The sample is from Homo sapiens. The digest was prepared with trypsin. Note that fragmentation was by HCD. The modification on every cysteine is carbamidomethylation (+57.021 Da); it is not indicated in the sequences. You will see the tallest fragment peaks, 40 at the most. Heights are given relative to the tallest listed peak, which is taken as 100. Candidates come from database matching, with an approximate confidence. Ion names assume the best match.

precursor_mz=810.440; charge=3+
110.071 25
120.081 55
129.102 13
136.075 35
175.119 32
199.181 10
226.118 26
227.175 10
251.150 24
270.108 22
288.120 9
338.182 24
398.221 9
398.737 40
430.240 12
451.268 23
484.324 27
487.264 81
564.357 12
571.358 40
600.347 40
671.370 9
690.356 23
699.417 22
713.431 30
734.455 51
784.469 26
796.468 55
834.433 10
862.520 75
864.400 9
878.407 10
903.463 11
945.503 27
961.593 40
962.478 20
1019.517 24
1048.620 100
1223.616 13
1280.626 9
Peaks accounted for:
| m/z | ion |
|---|---|
| 175.12 | y1 +R |
| 338.18 | y2 +Y |
| 451.27 | y3 +I |
| 564.36 | y4 +I |
| 734.46 | y6 +GI |
| 862.52 | y7 +Q |
| 961.59 | y8 +V |
| 1048.62 | y9 +S |
| 120.08 | immonium F |
| 136.08 | immonium Y |
Possible peptides:
1. SDGIRGLYQGFSVSVQGIIIYR via the M+1 peak - 90%
Modified residues: none | Elemental formula: C110H174N30O32 | Calculated monoisotopic mass: 2427.2910 Da | Explained intensity: 40% | Species: Homo sapiens